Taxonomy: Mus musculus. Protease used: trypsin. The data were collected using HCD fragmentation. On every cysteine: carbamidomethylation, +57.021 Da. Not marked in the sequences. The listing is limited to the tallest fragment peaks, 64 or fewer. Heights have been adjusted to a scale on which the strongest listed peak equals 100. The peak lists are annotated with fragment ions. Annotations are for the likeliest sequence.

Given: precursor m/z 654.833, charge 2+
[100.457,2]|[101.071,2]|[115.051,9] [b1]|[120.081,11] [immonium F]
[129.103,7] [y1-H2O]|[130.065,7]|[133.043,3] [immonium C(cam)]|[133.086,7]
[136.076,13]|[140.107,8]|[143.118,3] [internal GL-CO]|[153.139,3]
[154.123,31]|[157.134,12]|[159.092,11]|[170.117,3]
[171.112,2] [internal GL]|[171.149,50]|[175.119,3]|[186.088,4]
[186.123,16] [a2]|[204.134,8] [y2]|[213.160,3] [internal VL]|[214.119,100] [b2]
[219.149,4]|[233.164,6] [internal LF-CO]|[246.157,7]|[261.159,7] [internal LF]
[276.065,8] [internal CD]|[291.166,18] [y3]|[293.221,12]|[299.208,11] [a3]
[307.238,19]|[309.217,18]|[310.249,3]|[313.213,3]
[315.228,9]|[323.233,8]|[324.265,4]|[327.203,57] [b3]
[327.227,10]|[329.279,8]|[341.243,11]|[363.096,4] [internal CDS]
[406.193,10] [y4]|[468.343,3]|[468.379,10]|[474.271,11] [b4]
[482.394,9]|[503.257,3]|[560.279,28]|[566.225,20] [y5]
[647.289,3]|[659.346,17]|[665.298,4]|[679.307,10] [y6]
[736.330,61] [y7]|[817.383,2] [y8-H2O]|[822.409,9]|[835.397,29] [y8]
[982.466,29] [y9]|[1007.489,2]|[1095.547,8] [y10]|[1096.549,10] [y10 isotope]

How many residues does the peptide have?
12 residues long.

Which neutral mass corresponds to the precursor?
1307.651 Da, calculated as (m/z − 1.00728) × 2.

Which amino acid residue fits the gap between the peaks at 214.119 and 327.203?
The distance between the peaks is 113.084, which fits the residue mass of leucine or isoleucine (L/I), 113.084.

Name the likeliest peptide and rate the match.
1. [Carbamyl]-AVLFVGLCDSGK [90%]

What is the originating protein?
Signal recognition particle receptor subunit beta (Srprb, P47758), residues 64 to 75.